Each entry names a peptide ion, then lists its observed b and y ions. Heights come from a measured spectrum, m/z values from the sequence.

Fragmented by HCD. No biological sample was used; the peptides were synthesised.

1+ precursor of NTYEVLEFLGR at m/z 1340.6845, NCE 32
mz 175.119 intens 50 <y1>
mz 216.098 intens 16 <b2>
mz 232.140 intens 14 <y2>
mz 345.224 intens 16 <y3>
mz 379.161 intens 22 <b3>
mz 492.293 intens 100 <y4>
mz 508.204 intens 94 <b4>
mz 607.272 intens 71 <b5>
mz 621.336 intens 17 <y5>
mz 720.356 intens 31 <b6>
mz 734.420 intens 18 <y6>
mz 833.488 intens 79 <y7>
mz 849.399 intens 31 <b7>
mz 962.531 intens 11 <y8>
mz 996.467 intens 12 <b8>
mz 1109.551 intens 5 <b9>
mz 1125.594 intens 11 <y9>
mz 1226.642 intens 8 <y10>

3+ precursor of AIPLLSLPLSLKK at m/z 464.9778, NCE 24
mz 147.113 intens 1 <y1>
mz 185.128 intens 14 <b2>
mz 343.234 intens 10 <y6^2>
mz 443.292 intens 1 <y8^2>
mz 475.324 intens 8 <y4>
mz 499.834 intens 10 <y9^2>
mz 556.376 intens 5 <y10^2>
mz 588.408 intens 4 <y5>
mz 604.902 intens 100 <y11^2>
mz 685.461 intens 15 <y6>
mz 798.545 intens 3 <y7>
mz 885.577 intens 11 <y8>
mz 998.661 intens 15 <y9>
mz 1111.745 intens 2 <y10>

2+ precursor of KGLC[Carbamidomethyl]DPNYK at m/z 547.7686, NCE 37
mz 147.113 intens 25 <y1>
mz 186.124 intens 5 <b2>
mz 299.208 intens 8 <b3>
mz 310.176 intens 38 <y2>
mz 393.184 intens 4 <b7^2>
mz 424.219 intens 14 <y3>
mz 459.238 intens 8 <b4>
mz 521.272 intens 100 <y4>
mz 574.265 intens 59 <b5>
mz 636.299 intens 7 <y5>
mz 671.318 intens 3 <b6>
mz 785.361 intens 24 <b7>
mz 796.329 intens 11 <y6>
mz 909.413 intens 5 <y7>
mz 948.424 intens 3 <b8>
mz 966.435 intens 24 <y8>

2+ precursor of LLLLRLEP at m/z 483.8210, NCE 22
mz 116.071 intens 44 <y1>
mz 227.175 intens 50 <b2>
mz 340.259 intens 6 <b3>
mz 370.737 intens 6 <y6^2>
mz 426.289 intens 17 <b7^2>
mz 514.298 intens 5 <y4>
mz 627.382 intens 25 <y5>
mz 722.529 intens 5 <b6>
mz 740.466 intens 100 <y6>
mz 851.571 intens 66 <b7>
mz 853.551 intens 7 <y7>

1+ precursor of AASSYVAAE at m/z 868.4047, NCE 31
mz 143.081 intens 29 <b2>
mz 148.060 intens 16 <y1>
mz 219.098 intens 47 <y2>
mz 230.114 intens 26 <b3>
mz 290.135 intens 34 <y3>
mz 317.146 intens 32 <b4>
mz 389.203 intens 32 <y4>
mz 480.209 intens 100 <b5>
mz 579.277 intens 95 <b6>
mz 650.314 intens 53 <b7>
mz 721.352 intens 23 <b8>

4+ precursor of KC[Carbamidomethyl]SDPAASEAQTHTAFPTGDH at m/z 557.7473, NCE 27
mz 156.077 intens 40 <y1>
mz 263.616 intens 20 <y5^2>
mz 294.626 intens 43 <b5^2>
mz 328.125 intens 6 <y3>
mz 330.145 intens 23 <b6^2>
mz 365.663 intens 15 <b7^2>
mz 409.179 intens 7 <b8^2>
mz 429.173 intens 6 <y4>
mz 491.192 intens 64 <b4>
mz 495.553 intens 4 <b14^3>
mz 500.223 intens 6 <y14^3>
mz 509.219 intens 3 <b10^2>
mz 523.902 intens 3 <y15^3>
mz 526.226 intens 50 <y5>
mz 542.246 intens 11 <y10^2>
mz 579.932 intens 4 <y17^3>
mz 588.245 intens 39 <b5>
mz 606.276 intens 12 <y11^2>
mz 641.794 intens 63 <y12^2>
mz 653.295 intens 4 <b19^3>
mz 659.282 intens 89 <b6>
mz 673.294 intens 9 <y6>
mz 706.315 intens 36 <y13^2>
mz 730.319 intens 35 <b7>
mz 744.331 intens 9 <y7>
mz 749.831 intens 100 <y14^2>
mz 778.344 intens 17 <b15^2>
mz 785.350 intens 76 <y15^2>
mz 817.351 intens 4 <b8>
mz 820.869 intens 4 <y16^2>
mz 845.379 intens 12 <y8>
mz 851.878 intens 7 <b16^2>
mz 1083.485 intens 6 <y10>

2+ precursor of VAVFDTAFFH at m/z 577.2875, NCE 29
mz 156.077 intens 23 <y1>
mz 171.113 intens 100 <b2>
mz 270.181 intens 35 <b3>
mz 303.145 intens 29 <y2>
mz 417.250 intens 2 <b4>
mz 442.701 intens 5 <y7^2>
mz 450.214 intens 18 <y3>
mz 492.235 intens 7 <y8^2>
mz 521.251 intens 11 <y4>
mz 532.277 intens 2 <b5>
mz 622.298 intens 26 <y5>
mz 737.325 intens 58 <y6>
mz 884.394 intens 89 <y7>
mz 983.462 intens 41 <y8>
mz 1054.499 intens 16 <y9>